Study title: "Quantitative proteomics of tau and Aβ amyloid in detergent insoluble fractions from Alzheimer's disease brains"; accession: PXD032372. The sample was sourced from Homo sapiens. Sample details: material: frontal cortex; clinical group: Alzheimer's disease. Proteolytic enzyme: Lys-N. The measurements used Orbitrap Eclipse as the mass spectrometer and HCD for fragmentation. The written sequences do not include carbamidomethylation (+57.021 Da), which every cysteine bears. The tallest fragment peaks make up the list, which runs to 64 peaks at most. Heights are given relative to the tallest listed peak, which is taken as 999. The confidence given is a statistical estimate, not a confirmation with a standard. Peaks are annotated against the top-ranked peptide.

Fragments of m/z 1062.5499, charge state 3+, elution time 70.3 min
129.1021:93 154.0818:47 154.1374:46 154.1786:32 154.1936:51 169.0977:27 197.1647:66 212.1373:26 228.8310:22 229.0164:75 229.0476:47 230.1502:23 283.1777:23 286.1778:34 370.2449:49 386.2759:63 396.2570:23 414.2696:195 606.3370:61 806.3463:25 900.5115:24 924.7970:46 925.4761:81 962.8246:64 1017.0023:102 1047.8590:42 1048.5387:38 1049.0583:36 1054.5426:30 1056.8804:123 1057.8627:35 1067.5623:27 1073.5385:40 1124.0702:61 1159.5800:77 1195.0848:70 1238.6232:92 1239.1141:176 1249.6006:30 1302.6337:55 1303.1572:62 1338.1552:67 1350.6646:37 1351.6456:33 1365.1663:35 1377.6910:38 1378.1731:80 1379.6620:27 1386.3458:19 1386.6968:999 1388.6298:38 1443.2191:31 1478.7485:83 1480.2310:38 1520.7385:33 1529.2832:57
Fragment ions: 606.34 -> y5; 1249.60 -> y11; 1350.66 -> y12 +T; 1017.00 -> y18^2; 1073.54 -> y19^2 +L; 1124.07 -> y20^2 +T; 1159.58 -> y21^2 +A; 1195.08 -> y22^2 +A; 1238.62 -> y23^2 +S; 1302.63 -> y24^2 +Q; 1338.16 -> y25^2 +A; 1386.70 -> y26^2 +P; 1443.22 -> y27^2 +L; 1478.75 -> y28^2 +A; 1529.28 -> y29^2 +T; 230.15 -> b2 +KT; 414.27 -> b4 +AL; 1377.69 -> y26-H2O^2; 1378.17 -> y26-NH3^2; 1520.74 -> y29-NH3^2; 212.14 -> b2-H2O; 283.18 -> b3-H2O; 396.26 -> b4-H2O; 386.28 -> a4; 1056.88 -> p-NH3^3; 169.10 -> int. PA; 286.18 -> int. TAL; 1239.11 -> y23^2 isotope
Suggested sequence: KTALPAQSAATLPARTQETPSAQMEGFLNR
Chance of being right: 99%
Also possible: n/a
Chemical formula: C136H225N41O45S
Precursor error: -0.6 ppm
Bonds covered: 15 of 29
Protein: Spectrin beta chain, non-erythrocytic 1 (SPTBN1, Q01082)
Taxon: Homo sapiens